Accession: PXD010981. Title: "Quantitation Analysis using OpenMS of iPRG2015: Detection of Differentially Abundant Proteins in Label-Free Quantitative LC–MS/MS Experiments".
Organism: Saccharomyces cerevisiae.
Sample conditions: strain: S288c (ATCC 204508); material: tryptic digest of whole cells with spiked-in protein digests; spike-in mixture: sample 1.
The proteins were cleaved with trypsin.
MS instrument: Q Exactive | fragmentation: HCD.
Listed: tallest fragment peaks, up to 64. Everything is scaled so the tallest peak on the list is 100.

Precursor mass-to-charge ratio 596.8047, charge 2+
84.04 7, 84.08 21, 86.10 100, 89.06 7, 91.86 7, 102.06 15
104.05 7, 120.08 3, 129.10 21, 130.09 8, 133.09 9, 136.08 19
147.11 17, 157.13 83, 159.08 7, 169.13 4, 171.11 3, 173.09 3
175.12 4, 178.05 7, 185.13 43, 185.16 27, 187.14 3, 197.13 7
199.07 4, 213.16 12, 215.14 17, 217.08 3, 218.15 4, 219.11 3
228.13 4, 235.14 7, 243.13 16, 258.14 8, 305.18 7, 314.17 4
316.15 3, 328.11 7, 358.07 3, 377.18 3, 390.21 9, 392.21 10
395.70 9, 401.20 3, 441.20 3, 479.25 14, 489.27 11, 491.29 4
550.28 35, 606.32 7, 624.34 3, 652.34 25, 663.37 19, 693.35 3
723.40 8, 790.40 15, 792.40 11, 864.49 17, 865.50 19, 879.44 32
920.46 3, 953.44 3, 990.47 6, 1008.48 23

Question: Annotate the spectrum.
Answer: immonium E-H2O at 84.04, immonium K-NH3 at 84.08, immonium L/I at 86.10, immonium E at 102.06, y1-H2O at 129.10, y1-NH3 at 130.09, y1 at 147.11, a2 at 157.13, int AS at 159.08, b2 at 185.13, int ES-H2O at 199.07, int LE-CO at 215.14, int ES at 217.08, y2 at 218.15, int LE at 243.13, y3 at 305.18, b3 at 314.17, y4 at 392.21, b4 at 401.20, y5 at 479.25, y6 at 550.28, y7 at 663.37, y8 at 792.40, y9 at 879.44, y10-H2O at 990.47, y10 at 1008.48

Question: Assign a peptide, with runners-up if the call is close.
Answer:
1. ALESEIASSSAK (secure)

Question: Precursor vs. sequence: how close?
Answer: Since the calculated m/z is 596.8064, the error works out to -2.9 ppm.

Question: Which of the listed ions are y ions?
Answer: y1, y2, y3, y4, y5, y6, y7, y8, y9 and y10.

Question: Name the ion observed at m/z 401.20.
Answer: The annotation at m/z 401.20 is b4, which stands for the first 4 residues (ALES), charge 1+.